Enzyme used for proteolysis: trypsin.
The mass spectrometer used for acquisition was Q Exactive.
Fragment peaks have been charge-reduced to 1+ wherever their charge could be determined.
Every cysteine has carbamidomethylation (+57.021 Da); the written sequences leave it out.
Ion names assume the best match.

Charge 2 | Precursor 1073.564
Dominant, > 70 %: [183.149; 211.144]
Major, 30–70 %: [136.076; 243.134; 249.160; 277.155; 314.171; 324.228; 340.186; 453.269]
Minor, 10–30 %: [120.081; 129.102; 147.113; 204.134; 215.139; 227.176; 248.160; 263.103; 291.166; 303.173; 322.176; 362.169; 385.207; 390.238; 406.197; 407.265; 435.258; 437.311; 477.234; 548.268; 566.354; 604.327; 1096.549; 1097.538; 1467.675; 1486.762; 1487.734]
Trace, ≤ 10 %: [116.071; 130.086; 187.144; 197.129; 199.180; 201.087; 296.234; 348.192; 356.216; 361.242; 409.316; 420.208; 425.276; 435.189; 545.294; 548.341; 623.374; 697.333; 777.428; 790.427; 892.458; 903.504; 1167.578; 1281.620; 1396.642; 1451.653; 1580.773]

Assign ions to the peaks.
147.113 y1 +K, 248.160 y2 +T, 361.242 y3 +I, 777.428 y7, 892.458 y8 +D, 1096.549 y10 +GF, 1167.578 y11 +A, 1281.620 y12 +N, 1396.642 y13 +D, 1467.675 y14 +A, 1580.773 y15 +L, 243.134 b2 +EL, 340.186 b3 +P, 453.269 b4 +I, 566.354 b5 +I, 129.102 y1-H2O, 130.086 y1-NH3, 322.176 b3-H2O, 435.258 b4-H2O, 548.341 b5-H2O, 215.139 a2, 425.276 a4, 324.228 LPI internal, 356.216 ELI internal, 437.311 LPII internal, 623.374 PIILAD internal, 120.081 imm(F)

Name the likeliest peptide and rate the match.
ELPIILADNAGFDSSELITK
Estimated confidence: 99%

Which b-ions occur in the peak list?
b2, b3, b4 and b5.